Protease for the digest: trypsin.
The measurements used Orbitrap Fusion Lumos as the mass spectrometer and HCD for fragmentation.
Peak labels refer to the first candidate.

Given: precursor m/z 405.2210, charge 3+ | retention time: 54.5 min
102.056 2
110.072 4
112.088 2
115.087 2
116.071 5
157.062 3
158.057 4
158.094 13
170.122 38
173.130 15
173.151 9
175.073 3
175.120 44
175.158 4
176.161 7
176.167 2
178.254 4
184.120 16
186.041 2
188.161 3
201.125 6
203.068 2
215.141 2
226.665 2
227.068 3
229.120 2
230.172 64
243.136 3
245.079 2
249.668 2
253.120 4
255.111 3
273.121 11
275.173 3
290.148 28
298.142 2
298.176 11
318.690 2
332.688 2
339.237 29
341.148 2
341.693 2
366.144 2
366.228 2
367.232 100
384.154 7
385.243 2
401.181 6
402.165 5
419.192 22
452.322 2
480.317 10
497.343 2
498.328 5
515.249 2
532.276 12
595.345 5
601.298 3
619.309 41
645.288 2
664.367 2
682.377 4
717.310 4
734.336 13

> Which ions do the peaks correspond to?
y1 = 175.120, y2 = 290.148, y3 = 419.192, y4 = 532.276, y5 = 619.309, y6 = 734.336, b1 = 367.232, b1^2+ = 184.120, b2 = 480.317, b3 = 595.345, b3^2+ = 298.176, b4 = 682.377, b4^2+ = 341.693, y1-NH3 = 158.094, y2-NH3 = 273.121, y3-H2O = 401.181, y3-NH3 = 402.165, y4-NH3 = 515.249, y5-H2O = 601.298, y6-NH3 = 717.310, b4-H2O = 664.367, b4-H2O^2+ = 332.688, a1 = 339.237, a2 = 452.322, SL-CO internal = 173.130, N[Deamidated]S-CO internal = 175.073, SL internal = 201.125, N[Deamidated]S internal = 203.068, LE-CO internal = 215.141, ED-H2O internal = 227.068, LN[Deamidated] internal = 229.120, LE internal = 243.136, ED internal = 245.079, Imm-E = 102.056, Imm-H = 110.072, Imm-R-NH3 = 112.088, cleaved tag = 230.172

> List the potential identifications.
[TMT6plex]-HLN[Deamidated]SLEDR
Chance of being right: 99%